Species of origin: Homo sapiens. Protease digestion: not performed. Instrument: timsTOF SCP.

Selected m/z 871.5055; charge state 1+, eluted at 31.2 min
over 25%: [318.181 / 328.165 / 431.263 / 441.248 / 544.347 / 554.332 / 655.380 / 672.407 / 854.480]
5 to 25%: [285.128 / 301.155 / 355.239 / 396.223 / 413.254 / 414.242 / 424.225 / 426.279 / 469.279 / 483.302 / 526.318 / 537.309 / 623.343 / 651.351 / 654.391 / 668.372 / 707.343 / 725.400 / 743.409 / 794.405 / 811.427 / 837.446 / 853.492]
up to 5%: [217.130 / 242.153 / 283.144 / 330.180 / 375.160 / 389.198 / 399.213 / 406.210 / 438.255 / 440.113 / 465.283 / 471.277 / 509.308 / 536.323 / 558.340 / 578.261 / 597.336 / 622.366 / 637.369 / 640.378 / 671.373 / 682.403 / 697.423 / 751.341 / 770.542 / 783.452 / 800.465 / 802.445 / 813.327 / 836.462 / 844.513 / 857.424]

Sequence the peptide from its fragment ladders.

From precursor m/z 871.5055 and charge 1+, the neutral mass comes to 870.498 Da.

y ladder, read from the C-terminal end, beginning with water plus a proton (19.018):
y? 318.181: +299.163 = possibly L/I + W (order not shown)
y? 431.263: +113.082 = L/I
y? 544.347: +113.084 = L/I
y? 672.407: +128.060 = Q
y? 800.465: +128.058 = Q
Gap between the last y ion and the whole peptide (MH+): 71.04 = A

b ladder, read from the N-terminal end, beginning with a proton (1.007):
b? 328.165: +327.158 = an unresolved gap
b? 441.248: +113.083 = L/I
b? 554.332: +113.084 = L/I
b? 668.372: +114.040 = N
b? 725.400: +57.028 = G
Difference between MH+ less water and the last b ion: 128.09 = K

The sequence assigned to this spectrum is AQQLLNGK, and its computed mass is 870.492 Da. Caveat: nothing in these steps tells L from I.

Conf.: high
Peak identities: {"242.153": "internal-QL", "318.181": "y3", "328.165": "b3", "355.239": "internal-QLL", "413.254": "y4-H2O", "424.225": "b4-NH3", "431.263": "y4", "441.248": "b4", "469.279": "internal-QLLN", "483.302": "internal-QQLL", "536.323": "b5-H2O", "537.309": "b5-NH3", "544.347": "y5", "554.332": "b5", "640.378": "a6", "651.351": "b6-NH3", "655.380": "y6-NH3", "668.372": "b6", "672.407": "y6", "725.400": "b7", "800.465": "y7", "853.492": "precursor-H2O", "854.480": "precursor-NH3"}